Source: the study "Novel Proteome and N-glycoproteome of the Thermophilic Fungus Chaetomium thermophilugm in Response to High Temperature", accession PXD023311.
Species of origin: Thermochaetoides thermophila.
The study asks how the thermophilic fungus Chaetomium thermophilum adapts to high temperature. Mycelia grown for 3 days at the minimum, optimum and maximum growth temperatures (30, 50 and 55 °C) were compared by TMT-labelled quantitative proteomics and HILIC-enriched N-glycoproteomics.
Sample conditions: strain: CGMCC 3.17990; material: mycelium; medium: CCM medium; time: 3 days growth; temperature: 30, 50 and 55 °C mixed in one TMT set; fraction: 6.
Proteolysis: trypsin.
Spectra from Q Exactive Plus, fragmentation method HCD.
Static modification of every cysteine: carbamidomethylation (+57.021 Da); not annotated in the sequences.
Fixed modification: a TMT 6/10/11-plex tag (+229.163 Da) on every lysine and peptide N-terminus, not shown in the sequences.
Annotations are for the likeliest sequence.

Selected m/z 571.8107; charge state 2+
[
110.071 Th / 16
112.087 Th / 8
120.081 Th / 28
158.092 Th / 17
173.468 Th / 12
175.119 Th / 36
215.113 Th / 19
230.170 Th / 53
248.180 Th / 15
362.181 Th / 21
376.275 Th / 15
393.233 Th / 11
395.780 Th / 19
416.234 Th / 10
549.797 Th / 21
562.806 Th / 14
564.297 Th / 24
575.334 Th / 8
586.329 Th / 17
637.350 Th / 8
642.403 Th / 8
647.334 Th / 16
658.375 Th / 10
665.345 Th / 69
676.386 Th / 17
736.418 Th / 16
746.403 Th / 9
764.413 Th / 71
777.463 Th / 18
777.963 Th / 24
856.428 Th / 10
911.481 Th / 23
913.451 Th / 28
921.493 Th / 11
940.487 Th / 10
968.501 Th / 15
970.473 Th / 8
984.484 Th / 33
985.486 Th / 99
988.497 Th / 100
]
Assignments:
175.119  y1+ +R
856.428  y8+
564.297  b4+
665.345  b5+ +T
764.413  b6+ +V
911.481  b7+ +F
968.501  b8+ +G
158.092  y1-NH3+
215.113  y2-NH3+
362.181  y3-NH3+
647.334  b5-H2O+
746.403  b6-H2O+
637.350  a5+
736.418  a6+
562.806  precursor-H2O++
112.087  imm. R-NH3
120.081  imm. F
230.170  whole tag
Call: GGGYTVFGR, 0.99
Modifications: only the fixed ones
Elemental formula: C49[13C]4H80N13[15N]O14
Share of listed intensity explained: 47%
Bonds covered: 6 of 8
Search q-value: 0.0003
Organism: Chaetomium thermophilum
Measured neutral mass: 1141.607 Da